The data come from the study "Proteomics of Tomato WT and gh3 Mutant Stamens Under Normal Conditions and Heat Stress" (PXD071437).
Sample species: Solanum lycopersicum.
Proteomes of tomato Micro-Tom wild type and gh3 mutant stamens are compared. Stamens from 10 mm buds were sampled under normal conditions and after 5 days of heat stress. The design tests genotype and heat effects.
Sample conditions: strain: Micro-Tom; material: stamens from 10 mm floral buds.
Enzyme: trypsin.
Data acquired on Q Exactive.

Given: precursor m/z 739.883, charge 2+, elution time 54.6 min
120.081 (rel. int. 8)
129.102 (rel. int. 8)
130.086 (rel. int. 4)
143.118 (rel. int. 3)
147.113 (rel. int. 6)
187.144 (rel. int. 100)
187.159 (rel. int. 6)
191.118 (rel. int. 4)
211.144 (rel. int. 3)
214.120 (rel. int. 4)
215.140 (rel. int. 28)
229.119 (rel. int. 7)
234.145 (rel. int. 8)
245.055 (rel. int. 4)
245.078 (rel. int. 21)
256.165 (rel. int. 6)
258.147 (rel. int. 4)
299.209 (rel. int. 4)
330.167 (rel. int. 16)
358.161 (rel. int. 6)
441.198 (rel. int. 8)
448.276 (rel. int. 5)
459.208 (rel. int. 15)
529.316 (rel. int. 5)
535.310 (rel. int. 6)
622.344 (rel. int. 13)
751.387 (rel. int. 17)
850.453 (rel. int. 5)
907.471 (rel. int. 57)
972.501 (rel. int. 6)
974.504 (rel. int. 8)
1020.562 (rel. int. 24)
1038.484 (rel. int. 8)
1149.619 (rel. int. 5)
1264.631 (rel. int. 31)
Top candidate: TIDELGVESSTISK (confident, 99%)
Modified residues: none; Elemental formula: C62H107N15O26; Monoisotopic mass: 1477.7512 Da; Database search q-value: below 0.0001; Protein: aspartate kinase (LOC101258399, A0A3Q7E763); Measured neutral mass: 1477.751 Da
Assigned peaks: 129.102 is y1-H2O; 130.086 is y1-NH3; 147.113 is y1; 187.144 is a2; 215.140 is b2; 229.119 is internal-ID; 234.145 is y2; 245.078 is internal-DE; 330.167 is b3; 358.161 is internal-IDE; 441.198 is b4-H2O; 448.276 is y4; 459.208 is b4; 535.310 is y5; 622.344 is y6; 751.387 is y7; 850.453 is y8; 907.471 is y9; 1020.562 is y10; 1149.619 is y11; 1264.631 is y12